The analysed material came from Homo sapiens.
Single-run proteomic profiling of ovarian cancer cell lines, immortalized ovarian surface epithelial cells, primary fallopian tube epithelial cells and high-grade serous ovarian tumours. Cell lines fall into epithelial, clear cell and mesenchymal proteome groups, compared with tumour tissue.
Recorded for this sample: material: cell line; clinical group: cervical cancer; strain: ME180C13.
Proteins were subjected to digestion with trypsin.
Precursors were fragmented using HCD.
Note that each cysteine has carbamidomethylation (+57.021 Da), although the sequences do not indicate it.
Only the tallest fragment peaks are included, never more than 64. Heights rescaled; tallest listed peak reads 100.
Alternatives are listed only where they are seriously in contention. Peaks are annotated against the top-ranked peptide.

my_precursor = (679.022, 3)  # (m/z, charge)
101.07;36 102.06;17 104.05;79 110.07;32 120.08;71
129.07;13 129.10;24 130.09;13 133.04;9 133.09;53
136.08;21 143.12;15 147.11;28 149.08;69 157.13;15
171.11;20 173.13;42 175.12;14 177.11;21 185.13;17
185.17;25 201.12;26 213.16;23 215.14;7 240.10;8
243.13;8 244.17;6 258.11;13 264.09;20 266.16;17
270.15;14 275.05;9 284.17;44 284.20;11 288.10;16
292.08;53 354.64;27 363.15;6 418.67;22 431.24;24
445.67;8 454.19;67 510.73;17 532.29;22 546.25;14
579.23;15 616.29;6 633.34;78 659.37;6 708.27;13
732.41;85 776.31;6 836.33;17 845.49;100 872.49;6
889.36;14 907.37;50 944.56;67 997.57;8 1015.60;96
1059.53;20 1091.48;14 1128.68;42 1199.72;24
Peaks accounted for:
ion	m/z
y1 +K	147.11
y2 +H	284.17
y3 +F	431.24
y4 +T	532.29
y5 +T	633.34
y6 +V	732.41
y7 +L	845.49
y8 +V	944.56
y9 +A	1015.60
y10 +L	1128.68
y11 +A	1199.72
y16++	872.49
b2 +MC	292.08
b5 +SSL	579.23
b6 +E	708.27
b7 +Q	836.33
b8 +A	907.37
b10 +LA	1091.48
y1-H2O	129.10
y1-NH3	130.09
y2-H2O	266.16
b8-H2O	889.36
a2	264.09
int. AV-CO	143.12
int. AL-CO	157.13
int. AV	171.11
int. SL-CO	173.13
int. AL	185.13
int. VL-CO	185.17
int. SL	201.12
int. VL	213.16
int. LE-CO	215.14
int. EQ-H2O	240.10
int. LE	243.13
int. EQ	258.11
int. LAV	284.20
imm Q	101.07
imm E	102.06
imm M	104.05
imm H	110.07
imm F	120.08
imm C(cam)	133.04
Best candidate: MCSSLEQALAVLVTTFHK (0.99)
Modified residues: only the fixed ones; Elemental formula: C89H147N23O27S2; Share of listed intensity explained: 75%; Bond coverage: 14 of 17; Taxon: Homo sapiens; Order not fixed by the main ion series: M1-C2, S3-L5